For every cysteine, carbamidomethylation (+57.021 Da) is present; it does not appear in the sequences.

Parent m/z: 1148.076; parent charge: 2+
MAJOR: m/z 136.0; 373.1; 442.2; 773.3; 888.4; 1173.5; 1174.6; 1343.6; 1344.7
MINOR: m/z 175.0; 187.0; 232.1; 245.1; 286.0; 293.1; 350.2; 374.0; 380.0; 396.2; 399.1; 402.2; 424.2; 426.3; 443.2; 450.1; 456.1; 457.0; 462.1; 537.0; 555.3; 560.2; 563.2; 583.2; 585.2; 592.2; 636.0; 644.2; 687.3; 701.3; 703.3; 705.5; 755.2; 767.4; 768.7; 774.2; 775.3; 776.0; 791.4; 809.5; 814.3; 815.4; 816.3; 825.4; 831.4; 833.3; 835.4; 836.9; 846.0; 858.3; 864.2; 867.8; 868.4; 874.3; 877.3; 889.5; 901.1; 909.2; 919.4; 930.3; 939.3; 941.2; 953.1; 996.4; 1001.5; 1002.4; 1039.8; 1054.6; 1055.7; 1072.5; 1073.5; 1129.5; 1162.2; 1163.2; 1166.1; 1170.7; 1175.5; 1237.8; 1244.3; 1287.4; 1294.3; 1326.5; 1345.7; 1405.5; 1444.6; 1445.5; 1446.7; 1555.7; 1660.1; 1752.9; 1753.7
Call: SVYEPM[Oxidation]QTGITAIDSMIPIGR (almost certain)
Molecular formula: C99H163N25O33S2; Theoretical neutral mass: 2294.1287 Da; Share of listed intensity explained: 41%; Protein: ATP synthase subunit alpha (atpA, Q112Z6); Protein positions: 142-162; Species: Trichodesmium erythraeum; Observed mass: 2294.137 Da; Order not fixed by the main ion series: S1-V2, P5-Q7, G9-I10, S15-M16, P18-I19
Peak annotations:
y1: 175.0
y2: 232.1
y4: 442.2
y5: 555.3
y7: 773.3
y8: 888.4
y9: 1001.5
y10: 1072.5
y11: 1173.5
y13: 1343.6
y14: 1444.6
y17++: 909.2
b2: 187.0
b3: 350.2
y4-H2O: 424.2
y10-H2O: 1054.6
y13-NH3: 1326.5
y15-NH3: 1555.7
b7-H2O: 833.3
imm. Y: 136.0
y4 13C: 443.2
y7 13C: 774.2
y8 13C: 889.5
y11 13C: 1174.6
y14 13C: 1445.5

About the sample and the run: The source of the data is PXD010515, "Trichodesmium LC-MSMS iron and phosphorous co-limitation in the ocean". This sample is of Trichodesmium erythraeum IMS101 origin. Experimental condition: strain: IMS101. The digestion used trypsin. For these measurements the instrument was Orbitrap Fusion. Expect fragment mass errors of up to 0.5 m/z.